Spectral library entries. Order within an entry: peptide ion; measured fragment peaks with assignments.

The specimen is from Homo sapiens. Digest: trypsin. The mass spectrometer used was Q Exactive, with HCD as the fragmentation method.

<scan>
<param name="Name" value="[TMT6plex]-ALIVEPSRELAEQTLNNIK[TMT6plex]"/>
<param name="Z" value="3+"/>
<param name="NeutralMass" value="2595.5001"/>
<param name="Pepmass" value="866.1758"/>
<mz>120.081 159.092 175.119 188.160 193.098 229.093 230.170 248.181 273.212 301.207 306.181 324.168 376.276 386.297 414.292 453.211 473.329 489.360 499.378 527.377 531.298 548.338 586.374 598.864 603.405 604.349 612.864 626.443 630.367 700.332 717.446 727.492 755.488 769.442 769.945 830.533 833.473 860.501 870.498 883.998 884.496 913.511 921.518 931.579 986.043 997.559 1035.570 1043.910 1054.581 1055.086 1059.637 1092.115 1148.659 1184.177 1188.682 1199.185 1207.689 1211.187 1219.699 1220.194 1537.875 1685.916 1694.893 2289.284</mz>
<intensity>17 4 8 7 22 4 100 31 22 53 20 8 61 10 52 9 7 18 6 42 23 4 3 4 15 7 8 30 21 9 21 3 58 8 9 15 4 16 4 6 8 4 30 11 8 11 13 4 8 15 4 14 11 8 7 3 9 7 4 28 3 3 4 4</intensity>
<ion>"" "" "" "" "" "int. NN" "whole tag" "" "a1" "b1" "" "" "y1" "a2" "b2" "" "" "y2" "a3" "b3" "" "b8(2+)" "y3-NH3" "" "y3" "b9-NH3(2+)" "b9(2+)" "b4" "y9(2+)" "" "y4" "a5" "b5" "b12(2+)" "b12(2+) M+1" "y5" "b13(2+)" "prec-NH3(3+)" "" "b14(2+)" "b14(2+) M+1" "" "y14(2+)" "y6" "y15(2+)" "b16(2+)" "y16(2+)" "" "b17(2+)" "b17(2+) M+1" "y7" "y17(2+)" "y18(2+)" "" "y8" "" "b9-NH3" "" "" "" "b12" "" "" ""</ion>
</scan>
Confidence: 99%

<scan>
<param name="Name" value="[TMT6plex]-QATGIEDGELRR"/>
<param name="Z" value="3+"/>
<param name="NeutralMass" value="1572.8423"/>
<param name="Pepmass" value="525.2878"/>
<mz>141.066 143.118 157.108 158.092 159.076 171.076 175.119 187.071 188.159 204.110 222.655 230.170 248.180 248.647 253.165 256.655 288.202 307.174 314.193 315.687 330.234 331.219 358.228 373.200 376.275 384.271 401.269 427.277 429.266 444.303 456.254 474.266 486.287 502.319 507.316 519.283 522.773 530.313 543.308 551.292 556.320 569.326 587.335 608.816 609.314 613.342 630.368 672.424 685.364 700.370 700.419 708.867 709.367 710.365 710.425 728.369 796.397 814.402 829.464 839.398 856.426 857.409 944.487 1199.602</mz>
<intensity>3 8 3 7 4 5 56 7 5 6 32 35 9 3 5 13 11 4 7 100 12 3 38 11 7 4 7 20 26 7 3 11 5 5 3 6 5 25 9 3 5 11 96 5 5 22 16 10 5 3 21 6 10 11 6 14 3 7 9 7 5 13 22 5</intensity>
<ion>"int. TG-H2O" "" "y1-H2O" "y1-NH3" "int. TG" "" "y1" "int. GE" "" "" "y3(2+)" "whole tag" "" "" "" "" "" "y5-NH3(2+)" "y2-NH3" "y5(2+)" "a1" "y2" "b1" "y6(2+)" "" "" "a2" "y3-NH3" "b2" "y3" "int. GELR" "" "" "a3" "" "prec-H2O(3+)" "y9(2+)" "b3" "" "" "y4-NH3" "b4-H2O" "b4" "y11(2+)" "y11(2+) M+1" "y5-NH3" "y5" "a5" "" "b11(2+)" "b5" "" "" "" "" "y6-NH3" "" "" "b6" "" "y7-H2O" "y7-NH3" "b7" "y11-NH3"</ion>
</scan>
Confidence: 99%

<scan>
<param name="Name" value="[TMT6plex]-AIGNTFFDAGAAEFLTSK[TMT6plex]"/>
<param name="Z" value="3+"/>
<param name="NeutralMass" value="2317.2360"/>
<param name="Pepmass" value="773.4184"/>
<mz>120.081 155.081 187.071 200.103 201.087 212.103 230.170 233.165 235.108 244.093 248.181 249.123 261.160 263.103 301.207 315.131 320.703 334.140 334.700 343.705 348.156 376.276 386.297 391.161 394.237 394.730 408.234 410.171 414.291 417.240 463.308 471.314 490.774 539.282 539.778 546.346 548.287 564.356 583.805 585.356 603.311 612.317 642.377 658.408 659.422 668.393 677.440 683.355 686.404 802.466 805.479 815.463 816.453 824.508 833.472 935.541 952.546 953.550 980.539 1024.586 1095.565 1166.605 1223.624 1294.659</mz>
<intensity>100 4 5 7 14 4 41 6 4 14 4 7 3 14 14 4 5 8 14 16 4 57 4 7 6 5 21 9 19 22 68 8 12 8 10 4 12 87 15 29 6 19 5 9 4 24 42 4 80 4 10 7 4 29 63 4 4 12 14 9 27 12 13 8</intensity>
<ion>"immonium F" "" "int. DA" "int. AGA" "int. AE" "" "whole tag" "int. FL-CO" "int. FD-CO" "int. DAG" "" "int. TF" "int. FL" "int. FD" "b1" "int. DAGA" "" "int. FDA" "" "" "int. AEF" "y1" "a2" "int. FDAG" "" "" "" "int. FFD" "b2" "" "y2" "b3" "" "" "" "y3-H2O" "" "y3" "" "b4" "" "" "" "a5" "y4-H2O" "b5-H2O" "y4" "" "b5" "" "a6" "b6-H2O" "b6-NH3" "y5" "b6" "y6-H2O" "a7" "y6" "b7" "y7" "b8" "b9" "b10" "b11"</ion>
</scan>
Confidence: 99%

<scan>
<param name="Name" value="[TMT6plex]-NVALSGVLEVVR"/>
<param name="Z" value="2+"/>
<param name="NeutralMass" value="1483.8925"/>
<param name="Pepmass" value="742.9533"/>
<mz>120.081 136.076 158.092 173.149 175.119 176.159 186.153 188.160 230.170 243.134 248.180 257.160 273.212 274.187 315.259 316.218 343.255 344.213 345.197 356.229 365.238 373.255 376.275 377.226 415.286 433.298 435.765 443.281 486.257 502.299 506.317 514.319 562.343 572.323 593.349 599.408 615.382 627.404 703.913 714.436 734.439 753.449 760.459 771.459 842.526 858.505 870.524 971.590 983.605 1035.617 1042.624 1052.615 1084.654 1112.651 1141.695 1151.674 1211.714 1255.738 1309.749 1310.767 1326.772 1327.770 1329.779 1330.781</mz>
<intensity>12 4 10 7 64 8 9 10 100 9 12 16 4 9 9 28 17 93 10 4 5 36 13 12 39 5 4 45 3 4 5 59 4 8 11 4 7 32 4 18 21 5 3 63 8 26 57 24 20 4 50 4 3 26 27 4 5 25 4 8 26 56 46 59</intensity>
<ion>"" "" "y1-NH3" "" "y1" "" "" "" "whole tag" "int. LE" "" "y2-NH3" "" "y2" "" "a1" "" "b1" "" "y3-NH3" "" "y3" "" "" "a2" "" "" "b2" "" "y4" "" "b3" "y11-H2O(2+)" "" "" "a4" "y5" "b4" "" "b5" "prec-NH3(2+)" "b6-H2O" "" "b6" "a7" "y8" "b7" "y9" "b8" "" "y10" "" "a9" "b9" "y11" "" "b10" "" "" "" "" "" "" ""</ion>
</scan>
Confidence: 99%

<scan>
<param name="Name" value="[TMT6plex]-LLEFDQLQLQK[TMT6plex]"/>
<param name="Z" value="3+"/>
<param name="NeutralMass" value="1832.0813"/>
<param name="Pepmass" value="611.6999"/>
<mz>120.081 132.081 133.061 159.092 173.150 176.160 187.086 197.129 214.155 225.123 230.170 231.113 242.150 243.134 244.093 244.108 244.158 248.180 263.102 312.155 315.259 343.254 356.070 359.213 364.237 374.134 375.274 376.276 456.338 472.296 486.322 487.307 491.302 504.334 515.305 557.384 573.341 582.382 585.381 601.339 606.330 616.418 617.419 686.436 696.410 704.452 707.378 714.424 728.451 732.449 745.476 799.513 827.509 829.467 847.476 858.562 864.505 884.531 941.555 947.543 948.535 975.535 1060.620 1088.618</mz>
<intensity>28 5 6 37 2 3 5 14 5 5 60 3 11 2 8 2 5 5 20 3 8 32 2 9 5 6 5 92 38 9 5 26 21 68 3 6 4 3 100 45 24 2 63 3 2 6 20 35 20 33 22 6 12 2 75 5 18 9 15 11 5 60 3 6</intensity>
<ion>"immonium F" "" "" "" "" "" "" "" "int. QL-CO" "int. LE-H2O" "whole tag" "" "int. QL" "int. LE" "int. DQ" "" "y2-NH3(2+)" "" "int. FD" "" "a1" "b1" "" "" "" "" "" "y1" "b2" "" "y2-H2O" "y2-NH3" "" "y2" "" "a3" "" "" "b3" "" "" "" "y3" "" "" "a4" "" "" "y4-NH3" "b4" "y4" "" "" "b5-H2O" "b5" "y5" "" "" "" "a6" "" "b6" "a7" "b7"</ion>
</scan>
Confidence: 99%

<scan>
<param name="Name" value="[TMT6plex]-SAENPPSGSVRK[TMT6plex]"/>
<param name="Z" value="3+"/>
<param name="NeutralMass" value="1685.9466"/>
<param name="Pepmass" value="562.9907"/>
<mz>158.093 173.150 175.119 188.160 201.088 226.083 230.171 248.181 255.146 272.172 317.203 344.215 345.198 360.245 376.276 388.240 400.231 406.266 434.261 445.724 450.749 471.268 474.234 480.298 489.289 508.781 509.281 515.351 517.282 520.309 528.822 556.987 581.296 585.842 602.328 603.331 612.310 615.310 618.347 631.326 641.360 656.347 656.846 661.389 665.351 682.345 685.884 689.384 701.454 729.399 740.373 753.383 757.918 764.917 765.416 780.383 797.393 845.506 900.515 934.451 942.558 959.584 1056.640 1372.714</mz>
<intensity>6 5 23 6 6 4 100 26 14 5 13 6 26 5 24 13 26 10 22 5 6 4 4 5 5 31 53 13 39 22 54 14 4 18 5 18 26 5 17 69 5 4 5 5 31 4 14 30 5 16 5 5 5 14 49 31 29 12 5 4 19 21 19 5</intensity>
<ion>"" "" "" "" "" "" "whole tag" "" "" "" "b1" "" "" "a2" "y1" "b2" "int. GSVR" "" "" "" "" "" "" "y7(2+)" "a3" "" "" "y2-NH3" "b3" "y8-NH3(2+)" "y8(2+)" "prec-H2O(3+)" "" "y9(2+)" "" "a4" "" "" "" "b4" "y10-H2O(2+)" "b11(2+)" "b11(2+) M+1" "" "" "" "y11(2+)" "" "y4-NH3" "" "" "" "" "" "" "" "" "y6-NH3" "" "" "y7-NH3" "y7" "y8" ""</ion>
</scan>
Confidence: 99%